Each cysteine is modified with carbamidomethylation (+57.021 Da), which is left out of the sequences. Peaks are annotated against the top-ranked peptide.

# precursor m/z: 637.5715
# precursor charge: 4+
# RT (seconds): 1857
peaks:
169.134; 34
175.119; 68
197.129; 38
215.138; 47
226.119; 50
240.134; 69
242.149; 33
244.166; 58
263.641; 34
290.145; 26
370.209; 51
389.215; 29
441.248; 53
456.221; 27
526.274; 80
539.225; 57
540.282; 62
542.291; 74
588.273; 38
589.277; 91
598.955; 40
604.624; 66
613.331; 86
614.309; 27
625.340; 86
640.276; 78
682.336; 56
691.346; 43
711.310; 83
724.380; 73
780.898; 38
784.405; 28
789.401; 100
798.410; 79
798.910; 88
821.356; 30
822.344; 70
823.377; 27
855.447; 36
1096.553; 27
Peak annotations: 244.166 y2+; 539.225 y5+; 640.276 y6+; 711.310 y7+; 682.336 y13++; 798.410 b14++; 370.209 y4-H3PO4+; 441.248 y5-H3PO4+; 542.291 y6-H3PO4+; 613.331 y7-H3PO4+; 821.356 y8-H2O+; 822.344 y8-NH3+; 691.346 b12-H2O++; 789.401 b14-H2O++; 215.138 a2+; 169.134 int. PV-CO; 197.129 int. PV; 226.119 int. PQ; 242.149 int. IQ; 798.910 b14++ isotope
Interpretation: ELEKPM[Oxidation]QSKPQSPVIQATAGS[Phospho]PK
Reliability: 0.90
Intensity explained: 55%
Protein match: Brefeldin A-inhibited guanine nucleotide-exchange protein 2 (Arfgef2, A2A5R2)
Organism: Mus musculus
Precursor neutral mass: 2546.257 Da
Order not fixed by the main ion series: E1-P10, Q11-V14, I15-Q16, A19-S21, P22-K23

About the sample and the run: The origin of the sample is Mus musculus. Sample details: strain: C57; material: sensorimotor cortex homogenate; treatment: monomeric alpha-synuclein (control); time: 3 months post-injection; extract: phosphopeptide enrichment (PolyMAC). Digest: trypsin. The peptide ions were fragmented by HCD; the mass spectrometer was Orbitrap Fusion Lumos.